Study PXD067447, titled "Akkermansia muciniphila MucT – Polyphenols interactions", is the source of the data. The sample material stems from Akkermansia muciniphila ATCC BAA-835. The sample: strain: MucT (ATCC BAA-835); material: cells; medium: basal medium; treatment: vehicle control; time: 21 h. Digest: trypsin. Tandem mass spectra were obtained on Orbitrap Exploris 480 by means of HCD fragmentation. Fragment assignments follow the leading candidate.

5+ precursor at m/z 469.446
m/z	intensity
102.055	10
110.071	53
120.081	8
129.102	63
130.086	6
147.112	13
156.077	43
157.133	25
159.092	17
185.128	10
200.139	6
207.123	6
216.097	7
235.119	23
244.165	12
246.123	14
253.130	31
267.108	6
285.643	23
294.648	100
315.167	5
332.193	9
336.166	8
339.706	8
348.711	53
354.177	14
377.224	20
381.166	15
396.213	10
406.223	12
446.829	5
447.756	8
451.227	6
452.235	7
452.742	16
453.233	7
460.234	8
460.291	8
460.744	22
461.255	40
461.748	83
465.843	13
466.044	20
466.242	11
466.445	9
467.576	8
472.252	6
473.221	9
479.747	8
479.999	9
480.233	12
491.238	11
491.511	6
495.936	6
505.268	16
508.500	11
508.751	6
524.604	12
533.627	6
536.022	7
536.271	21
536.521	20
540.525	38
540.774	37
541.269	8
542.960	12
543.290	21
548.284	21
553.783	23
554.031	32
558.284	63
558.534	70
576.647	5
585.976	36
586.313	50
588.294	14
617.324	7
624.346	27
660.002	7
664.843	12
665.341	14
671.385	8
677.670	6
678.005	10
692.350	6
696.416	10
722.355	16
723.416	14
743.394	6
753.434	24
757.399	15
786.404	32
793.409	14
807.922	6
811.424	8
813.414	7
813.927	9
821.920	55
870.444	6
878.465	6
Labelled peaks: 147.112 y1 +K, 588.294 y4 +FFM(+15.99), 294.648 y4^2, 479.747 y8^2, 558.284 y15^3, 671.385 b7, 786.404 b16^2, 821.920 b17^2 +A, 878.465 b18^2 +L, 129.102 y1-H2O, 130.086 y1-NH3, 253.130 b3-H2O, 813.414 b17-NH3^2, 465.843 prec-H2O^5, 466.044 prec-NH3^5, 315.167 internal-GEK, 102.055 immonium E, 120.081 immonium F, 466.242 prec-NH3^5 iso1, 466.445 prec-NH3^5 iso2
Match: GNVSLVTGEKEALSEGALFFM(+15.99)K
Assignment confidence: 85%
Modified residues: oxidation on M21; Intensity explained: 26%; Bonds covered: 6 of 21; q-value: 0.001; Protein: Uncharacterized protein (CXU22_08870, A0A2N8HDB3); Organism: Akkermansia muciniphila; Stretches of unproven order: G1-T7, G8-S14, E15-G16, F19-M21